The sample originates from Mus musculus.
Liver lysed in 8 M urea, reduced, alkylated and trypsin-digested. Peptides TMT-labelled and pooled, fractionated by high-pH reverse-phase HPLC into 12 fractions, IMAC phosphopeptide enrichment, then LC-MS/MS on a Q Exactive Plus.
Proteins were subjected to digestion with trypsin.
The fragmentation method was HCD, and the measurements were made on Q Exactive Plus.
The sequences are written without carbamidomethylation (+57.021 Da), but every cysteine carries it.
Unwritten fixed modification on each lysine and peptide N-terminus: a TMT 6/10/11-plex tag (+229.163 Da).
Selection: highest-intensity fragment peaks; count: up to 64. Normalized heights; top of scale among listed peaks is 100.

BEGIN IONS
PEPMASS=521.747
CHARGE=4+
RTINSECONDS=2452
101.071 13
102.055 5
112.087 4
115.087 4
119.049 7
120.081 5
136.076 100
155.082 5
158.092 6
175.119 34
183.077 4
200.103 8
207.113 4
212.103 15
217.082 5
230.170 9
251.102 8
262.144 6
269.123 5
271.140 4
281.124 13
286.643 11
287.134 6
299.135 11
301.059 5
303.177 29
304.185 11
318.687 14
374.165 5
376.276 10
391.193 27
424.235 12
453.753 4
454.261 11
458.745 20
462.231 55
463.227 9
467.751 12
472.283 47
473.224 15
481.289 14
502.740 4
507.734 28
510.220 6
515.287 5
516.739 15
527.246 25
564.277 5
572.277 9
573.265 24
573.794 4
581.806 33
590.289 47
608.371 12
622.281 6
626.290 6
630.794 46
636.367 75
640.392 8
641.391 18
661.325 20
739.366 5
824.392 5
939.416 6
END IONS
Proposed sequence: SHS(+79.97)LPNSLDYAQASER
Assignment confidence: 0.80
Alternatives: S(+79.97)HSLPNSLDYAQASER, probability 0.15
Localization is not certain.
Source protein: Regulator of microtubule dynamics protein 3 (Rmdn3, Q3UJU9)
Organism: Mus musculus
Measured neutral mass: 2082.959 Da
Annotated peaks (top candidate): 175.119 y1, 391.193 y3, 462.231 y4, 590.289 y5, 661.325 y6, 824.392 y7, 939.416 y8, 454.261 b2, 473.224 b6(2+), 516.739 b7(2+), 630.794 b9(2+), 158.092 y1-NH3, 287.134 y2-NH3, 374.165 y3-NH3, 572.277 y5-H2O, 573.265 y5-NH3, 286.643 y5-H2O(2+), 262.144 b3-H3PO4(2+), 636.367 b4-H3PO4, 318.687 b4-H3PO4(2+), 424.235 b6-H3PO4(2+), 467.751 b7-H3PO4(2+), 507.734 b7-H2O(2+), 564.277 b8-H2O(2+), 581.806 b9-H3PO4(2+), 622.281 b9-NH3(2+), 200.103 internal AQ, 212.103 internal PN, 217.082 internal SE, 271.140 internal AQA, 281.124 internal PNS-H2O, 299.135 internal PNS, 527.246 internal PNSLD, 101.071 imm Q, 102.055 imm E, 112.087 imm R-NH3, 136.076 imm Y, 230.170 tag ion